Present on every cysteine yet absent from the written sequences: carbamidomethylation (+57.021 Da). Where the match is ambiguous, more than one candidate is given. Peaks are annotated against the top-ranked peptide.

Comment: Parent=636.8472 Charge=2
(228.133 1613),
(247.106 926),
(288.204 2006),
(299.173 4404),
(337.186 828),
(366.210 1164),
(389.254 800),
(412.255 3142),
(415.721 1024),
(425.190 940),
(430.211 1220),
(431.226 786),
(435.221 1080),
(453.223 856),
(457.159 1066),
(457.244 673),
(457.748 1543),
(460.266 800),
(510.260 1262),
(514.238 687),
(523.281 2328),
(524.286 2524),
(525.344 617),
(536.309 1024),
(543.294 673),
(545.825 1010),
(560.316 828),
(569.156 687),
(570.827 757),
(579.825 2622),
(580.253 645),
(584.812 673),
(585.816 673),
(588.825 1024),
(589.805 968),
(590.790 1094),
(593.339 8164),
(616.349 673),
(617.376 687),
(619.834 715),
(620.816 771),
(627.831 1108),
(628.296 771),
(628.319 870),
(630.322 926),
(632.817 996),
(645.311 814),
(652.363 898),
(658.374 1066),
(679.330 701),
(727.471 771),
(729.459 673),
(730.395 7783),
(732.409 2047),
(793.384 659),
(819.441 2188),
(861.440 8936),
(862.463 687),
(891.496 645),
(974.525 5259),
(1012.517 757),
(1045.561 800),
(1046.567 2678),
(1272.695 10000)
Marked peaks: 861.440 y7, 593.339 y5, 730.395 y6, 974.525 y8, 299.173 b3, 412.255 b4, 579.825 y10 2+, 523.281 y9 2+, 288.204 y2, 228.133 b2, 627.831 precursor-H2O 2+, 536.309 y4, 389.254 y3, 1045.561 y9, 431.226 y7 2+, 570.827 y10-H2O 2+, 543.294 b5
Best candidate: NLALMHGFTIR, confident
Molecular formula: C57H93N17O14S
Mass error: -0.8 ppm
Backbone bonds with an ion: 9 of 10
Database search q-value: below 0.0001
Source protein: FecR family protein (CCNA_01188, A0A0H3C6Q0)
Position in protein: 287-297
Precursor neutral mass: 1271.680 Da
Order not shown by the fragments: I10-R11

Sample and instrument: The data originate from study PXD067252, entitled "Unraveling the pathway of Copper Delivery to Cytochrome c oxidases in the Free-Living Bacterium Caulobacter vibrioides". The sample material stems from Caulobacter vibrioides NA1000. Sample conditions: strain: NA1000; material: whole cells. Digest: trypsin. Acquired on timsTOF Pro.